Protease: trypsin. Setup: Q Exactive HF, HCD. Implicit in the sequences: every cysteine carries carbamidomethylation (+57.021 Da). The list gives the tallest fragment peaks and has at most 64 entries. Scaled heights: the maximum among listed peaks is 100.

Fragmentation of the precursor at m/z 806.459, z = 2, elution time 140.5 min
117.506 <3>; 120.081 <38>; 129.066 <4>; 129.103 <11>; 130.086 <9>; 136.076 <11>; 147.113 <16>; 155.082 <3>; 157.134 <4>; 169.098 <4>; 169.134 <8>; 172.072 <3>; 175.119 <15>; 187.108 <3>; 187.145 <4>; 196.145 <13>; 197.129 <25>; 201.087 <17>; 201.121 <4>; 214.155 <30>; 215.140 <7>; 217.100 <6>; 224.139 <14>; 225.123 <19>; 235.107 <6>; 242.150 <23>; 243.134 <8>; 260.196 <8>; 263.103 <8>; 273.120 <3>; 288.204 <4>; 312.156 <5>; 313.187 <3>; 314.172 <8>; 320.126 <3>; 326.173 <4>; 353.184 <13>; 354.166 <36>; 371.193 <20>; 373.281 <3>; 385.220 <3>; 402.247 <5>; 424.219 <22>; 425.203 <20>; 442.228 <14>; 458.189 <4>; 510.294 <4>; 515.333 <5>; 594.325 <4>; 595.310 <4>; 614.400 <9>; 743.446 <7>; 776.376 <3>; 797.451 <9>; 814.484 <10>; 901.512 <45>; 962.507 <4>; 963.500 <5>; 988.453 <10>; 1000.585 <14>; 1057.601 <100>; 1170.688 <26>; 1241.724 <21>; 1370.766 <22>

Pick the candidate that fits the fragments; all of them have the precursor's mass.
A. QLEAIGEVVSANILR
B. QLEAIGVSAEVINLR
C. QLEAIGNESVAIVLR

B = QLEAIGVSAEVINLR. In terms of matched b and y ions, the counts are 11 for A, 16 for B and 10 for C.

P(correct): 99%
Assignments:
m/z 175.12: y1
m/z 288.20: y2
m/z 402.25: y3
m/z 515.33: y4
m/z 614.40: y5
m/z 743.45: y6
m/z 814.48: y7
m/z 901.51: y8
m/z 1000.59: y9
m/z 1057.60: y10
m/z 1170.69: y11
m/z 1241.72: y12
m/z 1370.77: y13
m/z 242.15: b2
m/z 371.19: b3
m/z 442.23: b4
m/z 385.22: y3-NH3
m/z 224.14: b2-H2O
m/z 225.12: b2-NH3
m/z 353.18: b3-H2O
m/z 354.17: b3-NH3
m/z 424.22: b4-H2O
m/z 425.20: b4-NH3
m/z 594.33: b6-H2O
m/z 595.31: b6-NH3
m/z 214.16: a2
m/z 797.45: parent-H2O^2+
m/z 169.10: int VS-H2O
m/z 187.11: int VS
m/z 201.09: int EA
m/z 215.14: int LE-CO
m/z 243.13: int LE
m/z 314.17: int LEA